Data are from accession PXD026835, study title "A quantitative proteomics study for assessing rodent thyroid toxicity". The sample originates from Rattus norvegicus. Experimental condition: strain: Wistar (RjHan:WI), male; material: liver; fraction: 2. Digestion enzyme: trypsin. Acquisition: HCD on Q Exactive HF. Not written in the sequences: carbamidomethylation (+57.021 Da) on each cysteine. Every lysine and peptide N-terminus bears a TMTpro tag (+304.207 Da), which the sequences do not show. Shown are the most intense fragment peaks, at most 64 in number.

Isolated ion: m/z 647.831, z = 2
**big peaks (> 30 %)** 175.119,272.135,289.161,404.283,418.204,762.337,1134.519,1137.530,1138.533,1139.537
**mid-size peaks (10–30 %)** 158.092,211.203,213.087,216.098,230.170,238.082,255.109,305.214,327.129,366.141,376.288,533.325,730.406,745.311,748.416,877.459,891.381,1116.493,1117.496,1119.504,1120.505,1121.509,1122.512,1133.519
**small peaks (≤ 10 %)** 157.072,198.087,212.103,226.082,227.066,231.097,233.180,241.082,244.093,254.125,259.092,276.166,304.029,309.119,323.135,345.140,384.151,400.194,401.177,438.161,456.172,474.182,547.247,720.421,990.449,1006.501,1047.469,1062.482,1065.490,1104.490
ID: VENTEENR
Probability correct: 0.99
Modified residues: only the fixed ones
Chemical formula: C46[13C]7H88N14[15N]2O21
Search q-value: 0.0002
Order not fixed by the main ion series: N3-T4
Assigned peaks: {"y1 +R": 175.119, "y2 +N": 289.161, "y3 +E": 418.204, "y4 +E": 547.247, "y6 +NT": 762.337, "y7 +E": 891.381, "b1 +V": 404.283, "b2 +E": 533.325, "b4 +NT": 748.416, "b5 +E": 877.459, "b6 +E": 1006.501, "y1-NH3": 158.092, "y2-NH3": 272.135, "y3-H2O": 400.194, "y3-NH3": 401.177, "y6-NH3": 745.311, "b4-H2O": 730.406, "a1": 376.288, "a4": 720.421, "int. NT-H2O": 198.087, "int. TE-H2O": 213.087, "int. NT": 216.098, "int. EN-H2O": 226.082, "int. TE": 231.097, "int. EE-H2O": 241.082, "int. EN": 244.093, "int. EE": 259.092, "int. ENT-H2O": 327.129, "int. ENT": 345.140, "int. ENTE": 474.182, "tag ion": 305.214}